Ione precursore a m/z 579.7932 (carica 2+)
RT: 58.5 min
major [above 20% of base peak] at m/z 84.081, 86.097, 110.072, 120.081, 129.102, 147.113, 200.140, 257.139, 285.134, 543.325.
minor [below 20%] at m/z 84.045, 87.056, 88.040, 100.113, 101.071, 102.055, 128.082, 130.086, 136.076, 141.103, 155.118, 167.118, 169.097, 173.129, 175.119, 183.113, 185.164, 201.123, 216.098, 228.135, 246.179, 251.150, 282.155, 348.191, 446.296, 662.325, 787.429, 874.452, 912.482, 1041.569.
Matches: {"HFSPEDLSVK": "99%"}
Molecular formula: C52H79N13O17; Monoisotopic mass: 1157.5717 Da; Precursor error: +0.1 ppm; Intensity explained: 66%; Bond coverage: 4 of 9; Protein match: Alpha-crystallin A chain (CRYAA, A0A674HC43); Protein positions: 79-88; Organism: Taeniopygia guttata; Precursor neutral mass: 1157.572 Da; Residues the ladder does not order: H1-F2, S3-D6, L7-S8
Identified fragments: E-H2O immonium = 84.05, K-NH3 immonium = 84.08, L/I immonium = 86.10, D immonium = 88.04, E immonium = 102.06, H immonium = 110.07, F immonium = 120.08, y1-H2O = 129.10, y1-NH3 = 130.09, y1 = 147.11, int LS-CO = 173.13, int LS-H2O = 183.11, int LS = 201.12, y2 = 246.18, a2 = 257.14, b2 = 285.13, y4 = 446.30, y8 = 874.45

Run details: The sample was sourced from Taeniopygia guttata. Conditions of this sample: run type: fraction series; extract: RIPA buffer protein extract, SDS-PAGE in-gel tryptic digest. Cleavage enzyme: trypsin. The instrument in this experiment was Q Exactive; ions were fragmented by HCD.